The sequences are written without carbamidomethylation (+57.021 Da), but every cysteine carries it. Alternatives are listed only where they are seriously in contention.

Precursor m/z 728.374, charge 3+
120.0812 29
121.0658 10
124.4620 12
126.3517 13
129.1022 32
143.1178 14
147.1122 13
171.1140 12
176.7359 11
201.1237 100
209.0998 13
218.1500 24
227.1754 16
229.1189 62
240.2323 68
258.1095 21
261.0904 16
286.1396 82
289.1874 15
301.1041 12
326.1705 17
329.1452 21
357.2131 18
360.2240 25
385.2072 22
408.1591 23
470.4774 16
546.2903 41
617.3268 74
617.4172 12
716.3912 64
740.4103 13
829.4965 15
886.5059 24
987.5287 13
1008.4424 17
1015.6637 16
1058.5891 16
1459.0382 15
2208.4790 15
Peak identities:
147.1122,y1
218.1500,y2
289.1874,y3
360.2240,y4
546.2903,y6
617.3268,y7
716.3912,y8
886.5059,y10
1058.5891,y12
229.1189,b2
286.1396,b3
385.2072,b4
129.1022,y1-H2O
1008.4424,b9-H2O
201.1237,a2
357.2131,a4
143.1178,internal-LG-CO
171.1140,internal-LG
258.1095,internal-AAD
261.0904,internal-ME
329.1452,internal-AADA
408.1591,internal-MEF
120.0812,immonium F
Peptide call: DLGVMEFFSVATGIVAADAAAK - very strong
Theoretical neutral mass: 2182.0980 Da
Bonds covered: 12 of 21
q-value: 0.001
Measured neutral mass: 2182.100 Da
Order taken from the database: D1-L2, M5-V10, A11-T12, G13-I14, A17-D18

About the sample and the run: Conditions of this sample: organism: Clostridium kluyveri-dominated enrichment culture; material: cell pellet; medium: mineral medium. Enzymatic digestion was performed using trypsin. Instrument used: Q Exactive. Fragmentation used: HCD.